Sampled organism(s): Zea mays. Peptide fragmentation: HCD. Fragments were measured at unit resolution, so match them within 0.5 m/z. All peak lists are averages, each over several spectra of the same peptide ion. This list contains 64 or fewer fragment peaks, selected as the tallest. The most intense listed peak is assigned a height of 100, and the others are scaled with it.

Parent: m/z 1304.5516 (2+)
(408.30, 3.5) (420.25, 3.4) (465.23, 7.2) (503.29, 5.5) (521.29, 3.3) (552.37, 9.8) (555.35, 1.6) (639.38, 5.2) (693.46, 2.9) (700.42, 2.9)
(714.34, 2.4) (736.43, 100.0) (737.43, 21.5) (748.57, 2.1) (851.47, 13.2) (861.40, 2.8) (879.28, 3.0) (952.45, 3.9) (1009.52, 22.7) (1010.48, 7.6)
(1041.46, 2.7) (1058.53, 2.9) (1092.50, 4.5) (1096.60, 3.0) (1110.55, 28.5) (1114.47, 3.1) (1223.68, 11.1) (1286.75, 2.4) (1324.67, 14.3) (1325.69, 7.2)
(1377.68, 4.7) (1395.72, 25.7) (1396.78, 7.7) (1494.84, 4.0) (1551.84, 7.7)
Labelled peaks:
- y3, 408.30
- y4, 465.23
- y5, 552.37
- y6, 639.38
- y7, 736.43
- y8, 851.47
- y9, 952.45
- y10, 1009.52
- y11, 1110.55
- y12, 1223.68
- y13, 1324.67
- y14, 1395.72
- y15, 1494.84
- y16, 1551.84
- b5, 420.25
- b6, 521.29
- b11, 1114.47
- y11-H2O, 1092.50
- y14-H2O, 1377.68
- b6-H2O, 503.29
- b11-H2O, 1096.60
- y7 isotope, 737.43
- y10 isotope, 1010.48
- y13 isotope, 1325.69
- y14 isotope, 1396.78
Call: SGM[Oxidation]GATC[Carbamidomethyl]DFNGVATLTGTDPSSGTC[Carbamidomethyl]K
Confidence: 0.99
Order not fixed by the main ion series: S1-A5, C7-N10, T24-K26